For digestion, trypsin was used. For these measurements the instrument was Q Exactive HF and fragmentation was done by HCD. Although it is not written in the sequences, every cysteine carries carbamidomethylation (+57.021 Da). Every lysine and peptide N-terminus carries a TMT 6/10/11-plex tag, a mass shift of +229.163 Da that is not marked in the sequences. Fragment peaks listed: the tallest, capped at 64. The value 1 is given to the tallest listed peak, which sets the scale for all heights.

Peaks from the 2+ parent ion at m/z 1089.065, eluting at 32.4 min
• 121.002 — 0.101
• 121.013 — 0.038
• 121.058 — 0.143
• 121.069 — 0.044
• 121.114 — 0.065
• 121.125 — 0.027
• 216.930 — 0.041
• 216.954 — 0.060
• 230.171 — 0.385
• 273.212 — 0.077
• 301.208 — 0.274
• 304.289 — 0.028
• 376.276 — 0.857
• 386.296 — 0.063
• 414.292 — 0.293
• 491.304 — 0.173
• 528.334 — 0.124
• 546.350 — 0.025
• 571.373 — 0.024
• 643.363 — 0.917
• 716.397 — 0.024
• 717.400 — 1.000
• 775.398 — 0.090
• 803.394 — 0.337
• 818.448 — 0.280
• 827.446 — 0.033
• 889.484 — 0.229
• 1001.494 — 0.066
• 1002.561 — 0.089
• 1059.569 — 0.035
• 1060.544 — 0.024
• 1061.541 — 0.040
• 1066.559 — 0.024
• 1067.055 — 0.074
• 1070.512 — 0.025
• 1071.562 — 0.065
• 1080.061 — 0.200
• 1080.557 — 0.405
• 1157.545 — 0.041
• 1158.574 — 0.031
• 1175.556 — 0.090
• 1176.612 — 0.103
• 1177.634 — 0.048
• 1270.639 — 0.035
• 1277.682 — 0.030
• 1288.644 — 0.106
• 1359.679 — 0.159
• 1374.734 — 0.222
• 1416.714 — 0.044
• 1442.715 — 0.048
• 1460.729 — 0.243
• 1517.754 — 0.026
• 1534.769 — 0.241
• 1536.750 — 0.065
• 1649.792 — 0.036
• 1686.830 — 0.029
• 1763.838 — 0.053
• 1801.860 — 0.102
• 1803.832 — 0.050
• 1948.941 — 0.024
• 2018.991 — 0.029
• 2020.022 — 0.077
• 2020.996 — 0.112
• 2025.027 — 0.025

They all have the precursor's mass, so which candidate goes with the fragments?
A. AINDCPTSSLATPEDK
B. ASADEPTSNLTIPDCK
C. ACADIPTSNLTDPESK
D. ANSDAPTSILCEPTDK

Option A.

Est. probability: 99%
Interpreted peaks: y1 = 376.276, y2 = 491.304, y4 = 717.400, y5 = 818.448, y6 = 889.484, y7 = 1002.561, y10 = 1277.682, y11 = 1374.734, y12 = 1534.769, y13 = 1649.792, y14 = 1763.838, b1 = 301.208, b2 = 414.292, b3 = 528.334, b4 = 643.363, b5 = 803.394, b7 = 1001.494, b9 = 1175.556, b10 = 1288.644, b11 = 1359.679, b12 = 1460.729, b14 = 1686.830, b15 = 1801.860, b8-H2O = 1070.512, b9-H2O = 1157.545, b10-H2O = 1270.639, b12-H2O = 1442.715, a1 = 273.212, a2 = 386.296, a5 = 775.398, parent-H2O^2+ = 1080.061, parent-NH3^2+ = 1080.557, whole tag = 230.171